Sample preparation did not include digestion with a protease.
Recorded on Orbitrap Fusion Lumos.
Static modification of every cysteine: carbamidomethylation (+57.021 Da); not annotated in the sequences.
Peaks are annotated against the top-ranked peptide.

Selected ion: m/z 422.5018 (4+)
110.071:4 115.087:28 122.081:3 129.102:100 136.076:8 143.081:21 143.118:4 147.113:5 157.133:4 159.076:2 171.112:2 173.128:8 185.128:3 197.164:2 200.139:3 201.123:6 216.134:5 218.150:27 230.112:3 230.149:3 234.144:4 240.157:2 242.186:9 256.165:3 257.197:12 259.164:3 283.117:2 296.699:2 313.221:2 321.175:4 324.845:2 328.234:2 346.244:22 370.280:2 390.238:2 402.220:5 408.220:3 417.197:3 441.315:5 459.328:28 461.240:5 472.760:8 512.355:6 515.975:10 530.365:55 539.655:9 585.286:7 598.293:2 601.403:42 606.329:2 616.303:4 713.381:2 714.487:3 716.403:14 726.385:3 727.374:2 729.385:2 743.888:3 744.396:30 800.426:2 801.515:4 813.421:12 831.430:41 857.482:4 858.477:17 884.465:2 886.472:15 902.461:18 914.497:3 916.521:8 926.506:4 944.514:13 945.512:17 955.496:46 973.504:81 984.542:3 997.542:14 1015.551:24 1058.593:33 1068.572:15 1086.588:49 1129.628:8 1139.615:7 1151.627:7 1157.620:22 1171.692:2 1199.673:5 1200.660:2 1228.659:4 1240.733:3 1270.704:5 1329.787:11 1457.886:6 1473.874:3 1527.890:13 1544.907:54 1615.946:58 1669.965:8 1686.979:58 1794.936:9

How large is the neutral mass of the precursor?
M = (m/z − 1.00728) × 4 = 1685.978 Da.

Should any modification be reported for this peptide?
None.

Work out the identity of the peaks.
a2 115.087; b2 143.081; internal LA-CO 157.133; internal AS 159.076; internal LA 185.128; y2-H2O 200.139; y2-NH3 201.123; internal SK 216.134; y2 218.150; b3 230.112; internal LK 242.186; internal LAA 256.165; internal KK 257.197; internal ALK 313.221; y3-H2O 328.234; y3 346.244; internal LKK 370.280; y4-H2O 441.315; y4 459.328; y5 530.365; y6 601.403; y7 714.487; y8 801.515; a9 858.477; b9 886.472; a10 945.512; b10-H2O 955.496; b10 973.504; a11 1058.593; b11-H2O 1068.572; b11 1086.588; a12 1129.628; b12-H2O 1139.615; b12 1157.620; a13 1200.660; b13 1228.659; y13 1329.787; y14 1457.886; y15-NH3 1527.890; y15 1544.907; y16 1615.946; prec 1686.979

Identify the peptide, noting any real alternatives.
AASKERSGVSLAALKKA 0.99

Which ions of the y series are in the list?
y2, y3, y4, y5, y6, y7, y8, y13, y14, y15 and y16.